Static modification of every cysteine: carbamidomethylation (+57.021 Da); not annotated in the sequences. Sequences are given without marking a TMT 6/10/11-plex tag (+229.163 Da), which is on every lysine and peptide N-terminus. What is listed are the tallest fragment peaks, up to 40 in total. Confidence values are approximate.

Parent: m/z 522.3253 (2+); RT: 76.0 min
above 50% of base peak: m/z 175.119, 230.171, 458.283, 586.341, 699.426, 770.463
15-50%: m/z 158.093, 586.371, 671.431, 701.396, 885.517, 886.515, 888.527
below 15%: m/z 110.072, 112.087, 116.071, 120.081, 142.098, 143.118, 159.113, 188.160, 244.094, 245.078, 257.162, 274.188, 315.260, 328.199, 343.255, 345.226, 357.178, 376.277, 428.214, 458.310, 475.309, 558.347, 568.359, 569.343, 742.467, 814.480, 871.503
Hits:
1. LDQLAVR (firm)
Modifications: only the fixed ones
Elemental formula: C43[13C]4H83N12[15N]O13
Precursor error: +2.2 ppm
Organism: Saccharomyces cerevisiae
Order taken from the database: none
Fragment ions: immonium R-NH3 at 112.09, y1-NH3 at 158.09, y1 at 175.12, cleaved tag at 230.17, int. DQ at 244.09, y2-NH3 at 257.16, y2 at 274.19, a1 at 315.26, y3-NH3 at 328.20, b1 at 343.26, y3 at 345.23, int. DQL at 357.18, int. DQLA at 428.21, b2 at 458.28, y4 at 458.31, a3 at 558.35, y5-NH3 at 569.34, b3 at 586.34, y5 at 586.37, a4 at 671.43, b4 at 699.43, y6 at 701.40, a5 at 742.47, b5 at 770.46

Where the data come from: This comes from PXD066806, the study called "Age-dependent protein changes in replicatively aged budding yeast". Sample species: Saccharomyces cerevisiae. The study asks which nuclear proteins change in abundance in the earliest stages of replicative aging in budding yeast. Nuclei from young daughter cells (about 0-2 generations) and moderately aged mother cells (about 6-7 generations) from mini-chemostat aging devices were compared by TMT proteomics, with 5 biological replicates per group multiplexed together. Conditions of this sample: strain: BY4743 (diploid); material: isolated nuclei. The protein sample was treated with trypsin for digestion. The mass spectrometer used for acquisition was Q Exactive.